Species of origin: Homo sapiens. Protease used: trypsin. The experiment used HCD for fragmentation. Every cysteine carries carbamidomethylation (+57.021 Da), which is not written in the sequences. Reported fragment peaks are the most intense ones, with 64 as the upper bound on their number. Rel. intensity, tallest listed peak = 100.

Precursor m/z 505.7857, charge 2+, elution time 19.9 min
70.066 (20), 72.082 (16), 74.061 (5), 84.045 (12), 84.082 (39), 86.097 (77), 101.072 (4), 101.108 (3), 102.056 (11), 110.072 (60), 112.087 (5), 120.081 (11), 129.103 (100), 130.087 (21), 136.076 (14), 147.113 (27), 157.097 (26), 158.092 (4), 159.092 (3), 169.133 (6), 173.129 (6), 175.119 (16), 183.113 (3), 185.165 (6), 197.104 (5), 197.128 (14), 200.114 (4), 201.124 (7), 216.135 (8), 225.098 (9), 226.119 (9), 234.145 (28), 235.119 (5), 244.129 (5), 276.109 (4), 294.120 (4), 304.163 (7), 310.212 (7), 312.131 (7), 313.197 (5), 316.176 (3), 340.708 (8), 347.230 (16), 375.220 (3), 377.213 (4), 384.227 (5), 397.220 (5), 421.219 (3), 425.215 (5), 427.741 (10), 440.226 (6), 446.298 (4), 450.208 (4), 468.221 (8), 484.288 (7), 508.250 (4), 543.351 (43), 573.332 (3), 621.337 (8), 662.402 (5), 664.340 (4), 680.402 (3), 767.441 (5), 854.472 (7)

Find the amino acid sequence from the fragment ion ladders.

Precursor at m/z 505.7857 and 2+, hence neutral mass 1009.557 Da.

y series from the C-terminal end, starting value H2O + H+ (19.018):
y1 147.113: +128.095 = K
y2 234.145: +87.032 = S
y3 347.230: +113.085 = L/I
y4 446.298: +99.068 = V
y5 543.351: +97.053 = P
y7 767.441: +224.090 = perhaps H + S (order unknown)
y8 854.472: +87.031 = S
Gap from the last y ion to MH+: 156.09 = perhaps R, or G + V (order unknown)

b series | from N-terminus | start H+ (1.007):
b? 157.097: +156.090 = perhaps R, or G + V (order unknown)
b? 244.129: +87.032 = S
b? 468.221: +224.092 = perhaps H + S (order unknown)
b? 664.340: +196.119 = perhaps P + V (order unknown)
MH+ minus water minus the last b ion: 328.21 = residues not identified by this step

The steps fix [156.090 Da]S[224.092 Da]PVLSK, where a mass stands for residues that they leave open. Read L as L or I.

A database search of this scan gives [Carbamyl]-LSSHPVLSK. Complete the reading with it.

Gap 156.090 -> [Carbamyl]-L (156.090)
Gap 224.092 -> SH (224.091)
Its calculated mass is 1009.556 Da, and the precursor gives 1009.557.

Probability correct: 99%
Fragment annotation:
mz,ion
147.113,y(1)
234.145,y(2)
347.230,y(3)
446.298,y(4)
543.351,y(5)
340.708,y(6)²⁺
767.441,y(7)
384.227,y(7)²⁺
854.472,y(8)
427.741,y(8)²⁺
157.097,b(1)
244.129,b(2)
468.221,b(4)
664.340,b(6)
130.087,y(1)-NH3
662.402,y(6)-H2O
375.220,y(7)-H2O²⁺
226.119,b(2)-H2O
450.208,b(4)-H2O
129.103,a(1)
216.135,a(2)
440.226,a(4)
169.133,int. PV-CO
173.129,int. LS-CO
183.113,int. LS-H2O
197.104,int. SH-CO
197.128,int. PV
201.124,int. LS
225.098,int. SH
235.119,int. HP
294.120,int. SSH-H2O
310.212,int. PVL
312.131,int. SSH
421.219,int. SHPV
70.066,P immonium
72.082,V immonium
84.082,K-NH3 immonium
86.097,L/I immonium
101.108,K immonium
110.072,H immonium